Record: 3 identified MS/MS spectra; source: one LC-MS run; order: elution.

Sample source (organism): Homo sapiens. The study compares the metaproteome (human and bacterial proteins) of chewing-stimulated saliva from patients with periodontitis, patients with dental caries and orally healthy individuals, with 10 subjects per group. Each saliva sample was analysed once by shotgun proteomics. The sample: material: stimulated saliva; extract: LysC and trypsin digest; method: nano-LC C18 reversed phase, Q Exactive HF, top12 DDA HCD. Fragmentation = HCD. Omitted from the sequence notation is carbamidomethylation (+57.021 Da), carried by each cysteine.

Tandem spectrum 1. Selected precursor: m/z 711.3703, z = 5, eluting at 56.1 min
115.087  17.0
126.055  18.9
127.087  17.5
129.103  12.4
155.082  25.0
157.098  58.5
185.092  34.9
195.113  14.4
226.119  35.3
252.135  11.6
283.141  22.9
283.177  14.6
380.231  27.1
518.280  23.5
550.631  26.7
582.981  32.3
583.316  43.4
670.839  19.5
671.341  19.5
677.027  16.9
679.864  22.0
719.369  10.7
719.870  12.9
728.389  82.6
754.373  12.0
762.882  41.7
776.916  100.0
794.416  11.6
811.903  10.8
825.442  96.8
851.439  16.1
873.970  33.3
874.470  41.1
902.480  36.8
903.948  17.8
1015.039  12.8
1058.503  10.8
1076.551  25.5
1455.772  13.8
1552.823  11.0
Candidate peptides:
1. SPPGKPQGPPPQGGNQPQGPPPPPGKPQGPPPQGGNK (prob. 90%)
Precursor error: +3.6 ppm
Explained peaks:
- y16^2+, 776.92
- y17^2+, 825.44
- y15^2+, 728.39
- a2, 157.10
- y18^3+ isotope, 583.32
- b16^2+, 762.88
- y18^2+ isotope, 874.47
- y19^2+, 902.48
- PQ internal, 226.12
- b2, 185.09
- y18^2+, 873.97
- y18^3+, 582.98
- PPGK internal, 380.23
- y17^3+, 550.63
- y11, 1076.55
- PG internal, 155.08
- y16^3+, 518.28
- PQG internal, 283.14
- y14^2+, 679.86
- b19^2+, 903.95
- PG-CO internal, 127.09
- y21^3+, 677.03
- y9, 851.44
- PGK internal, 283.18
- PP internal, 195.11
- y15, 1455.77
- y15-NH3^2+, 719.87
- y21^2+, 1015.04
- y1-H2O, 129.10
- b16-NH3^2+, 754.37
- y5^2+, 252.14
- y8, 794.42
- y16, 1552.82

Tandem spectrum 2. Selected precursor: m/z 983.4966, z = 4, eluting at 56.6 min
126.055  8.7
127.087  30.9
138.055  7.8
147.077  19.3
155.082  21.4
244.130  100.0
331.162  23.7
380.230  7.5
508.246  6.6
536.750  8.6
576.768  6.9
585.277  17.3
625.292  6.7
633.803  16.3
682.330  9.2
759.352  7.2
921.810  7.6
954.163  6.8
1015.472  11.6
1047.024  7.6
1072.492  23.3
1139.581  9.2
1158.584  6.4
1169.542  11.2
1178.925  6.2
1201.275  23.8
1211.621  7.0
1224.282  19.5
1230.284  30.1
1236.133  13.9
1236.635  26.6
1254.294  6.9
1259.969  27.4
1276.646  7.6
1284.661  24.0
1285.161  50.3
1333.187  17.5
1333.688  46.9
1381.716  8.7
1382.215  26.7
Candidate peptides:
1. GPPQQGGHQQGPPPPPPGKPQGPPPQGGRPQGPPQGQSPQ (prob. 90%)
Precursor error: +3.8 ppm
Explained peaks:
- y2, 244.13
- y26^2+ isotope, 1285.16
- y27^2+ isotope, 1333.69
- a2, 127.09
- y28^2+ isotope, 1382.22
- y25^2+ isotope, 1236.64
- y26^2+, 1284.66
- y3, 331.16
- b11, 1072.49
- b2, 155.08
- y1, 147.08
- y27^2+, 1333.19
- b12^2+, 585.28
- b13^2+, 633.80
- y25^2+, 1236.13
- b10, 1015.47
- b12, 1169.54
- b14^2+, 682.33
- y28^2+, 1381.72
- b11^2+, 536.75
- y12, 1276.65
- PPGK internal, 380.23
- b8, 759.35
- b12-NH3^2+, 576.77
- b13-NH3^2+, 625.29
- b24^2+, 1158.58

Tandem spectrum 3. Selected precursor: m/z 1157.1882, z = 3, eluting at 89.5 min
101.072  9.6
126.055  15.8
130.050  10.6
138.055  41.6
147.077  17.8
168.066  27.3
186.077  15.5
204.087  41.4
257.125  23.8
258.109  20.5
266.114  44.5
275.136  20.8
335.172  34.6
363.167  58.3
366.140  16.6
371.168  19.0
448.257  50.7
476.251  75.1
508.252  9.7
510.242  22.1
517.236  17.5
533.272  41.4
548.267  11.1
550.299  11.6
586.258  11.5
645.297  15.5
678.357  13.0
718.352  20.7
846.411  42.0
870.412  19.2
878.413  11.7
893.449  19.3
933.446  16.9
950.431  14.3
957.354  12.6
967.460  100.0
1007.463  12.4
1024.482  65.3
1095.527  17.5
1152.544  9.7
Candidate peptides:
1. QGPPLGGQQSQPSAGDGNQDDGPQQGPPQQGGQQQ isolated at M+1 (prob. 85%)
Explained peaks:
- y9, 967.46
- b5-NH3, 476.25
- y10, 1024.48
- b4-NH3, 363.17
- b3-NH3, 266.11
- b9-NH3, 846.41
- b6-NH3, 533.27
- y2-H2O, 257.13
- y2, 275.14
- b8-NH3, 718.35
- y2-NH3, 258.11
- y8, 870.41
- GGQQ internal, 371.17
- y1, 147.08
- y5, 517.24
- b10-NH3, 933.45
- y6, 645.30
- y9-NH3, 950.43
- y10-NH3, 1007.46
- b6, 550.30
- y1-NH3, 130.05
- y11, 1152.54
- PQQGP internal, 508.25
- a1, 101.07